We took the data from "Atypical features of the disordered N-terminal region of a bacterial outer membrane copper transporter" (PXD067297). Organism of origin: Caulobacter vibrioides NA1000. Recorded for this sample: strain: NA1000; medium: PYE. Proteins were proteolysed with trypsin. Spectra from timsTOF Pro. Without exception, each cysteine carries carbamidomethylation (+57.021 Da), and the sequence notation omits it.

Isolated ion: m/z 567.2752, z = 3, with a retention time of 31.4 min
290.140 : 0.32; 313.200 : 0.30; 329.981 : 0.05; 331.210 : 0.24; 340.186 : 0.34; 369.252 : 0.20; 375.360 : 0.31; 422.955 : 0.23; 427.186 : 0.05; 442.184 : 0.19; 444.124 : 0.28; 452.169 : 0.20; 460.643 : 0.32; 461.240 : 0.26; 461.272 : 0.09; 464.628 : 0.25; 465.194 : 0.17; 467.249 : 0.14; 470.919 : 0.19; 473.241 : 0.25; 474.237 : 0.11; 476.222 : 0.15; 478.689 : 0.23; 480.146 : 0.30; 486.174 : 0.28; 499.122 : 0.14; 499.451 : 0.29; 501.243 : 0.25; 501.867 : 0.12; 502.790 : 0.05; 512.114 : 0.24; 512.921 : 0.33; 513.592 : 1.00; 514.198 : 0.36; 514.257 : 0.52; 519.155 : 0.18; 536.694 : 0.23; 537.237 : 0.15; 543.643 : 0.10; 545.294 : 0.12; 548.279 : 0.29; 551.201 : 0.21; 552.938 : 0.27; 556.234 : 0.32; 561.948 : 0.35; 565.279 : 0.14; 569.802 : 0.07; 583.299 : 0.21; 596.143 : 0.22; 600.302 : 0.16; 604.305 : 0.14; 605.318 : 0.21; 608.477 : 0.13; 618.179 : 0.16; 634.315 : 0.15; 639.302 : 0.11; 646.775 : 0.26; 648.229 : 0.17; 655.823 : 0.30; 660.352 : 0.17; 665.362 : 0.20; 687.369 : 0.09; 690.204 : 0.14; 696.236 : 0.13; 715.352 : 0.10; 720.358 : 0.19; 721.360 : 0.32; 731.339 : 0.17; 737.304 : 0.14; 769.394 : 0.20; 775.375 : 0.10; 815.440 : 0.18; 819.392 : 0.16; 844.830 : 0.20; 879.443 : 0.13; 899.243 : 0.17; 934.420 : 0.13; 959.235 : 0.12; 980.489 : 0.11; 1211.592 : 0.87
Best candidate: YPEVFIETSTKDDR
How sure: 90%
Runners-up: none in contention
Mods: none
Molecular formula: C75H114N18O27
Theoretical neutral mass: 1698.8101 Da
Precursor mass error: -3.7 ppm
Cleavages seen: 7 of 13
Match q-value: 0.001
Precursor neutral mass: 1698.804 Da
Residues whose order the peaks leave open: F5-I6, E7-T8, T10-R14
Annotated peaks: 1211.592 is y(10), 512.921 is y(13)³⁺, 721.360 is y(6), 655.823 is y(11)²⁺, 720.358 is y(12)²⁺, 476.222 is y(8)²⁺, 634.315 is y(5), 934.420 is y(8)-NH3